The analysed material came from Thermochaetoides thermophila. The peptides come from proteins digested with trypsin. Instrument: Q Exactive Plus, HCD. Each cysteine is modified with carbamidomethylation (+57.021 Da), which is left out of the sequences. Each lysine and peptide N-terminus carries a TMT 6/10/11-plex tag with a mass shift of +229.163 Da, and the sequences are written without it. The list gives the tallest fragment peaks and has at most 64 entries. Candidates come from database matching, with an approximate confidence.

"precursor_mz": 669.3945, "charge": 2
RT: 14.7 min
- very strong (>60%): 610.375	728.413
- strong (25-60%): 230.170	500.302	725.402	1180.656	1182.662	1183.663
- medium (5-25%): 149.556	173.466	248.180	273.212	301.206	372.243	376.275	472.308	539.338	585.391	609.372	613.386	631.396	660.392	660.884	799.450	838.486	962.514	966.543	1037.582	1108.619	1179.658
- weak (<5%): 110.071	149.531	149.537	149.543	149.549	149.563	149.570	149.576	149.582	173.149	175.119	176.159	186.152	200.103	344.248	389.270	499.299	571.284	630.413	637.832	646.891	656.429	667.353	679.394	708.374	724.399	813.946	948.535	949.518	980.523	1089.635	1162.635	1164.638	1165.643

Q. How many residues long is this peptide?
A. Peptide length = 8 residues.

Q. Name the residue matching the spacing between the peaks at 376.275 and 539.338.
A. Gap: 163.063 | Match: tyrosine (Y) | Residue mass: 163.063

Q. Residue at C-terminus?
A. Lysine, written K.

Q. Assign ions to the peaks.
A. 376.275 y1 +K, 539.338 y2 +Y, 610.375 y3 +A, 725.402 y4 +N[Deamidated], 838.486 y5 +I, 966.543 y6 +Q, 1037.582 y7 +A, 301.206 b1 +A, 372.243 b2 +A, 500.302 b3 +Q, 613.386 b4 +I, 728.413 b5 +N[Deamidated], 799.450 b6 +A, 962.514 b7 +Y, 708.374 y4-NH3, 949.518 y6-NH3, 273.212 a1, 344.248 a2, 472.308 a3, 585.391 a4, 660.392 prec-H2O++, 660.884 prec-NH3++, 200.103 int(AQ), 230.170 cleaved tag

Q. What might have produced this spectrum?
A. {"AAQIN[Deamidated]AYK": 0.99}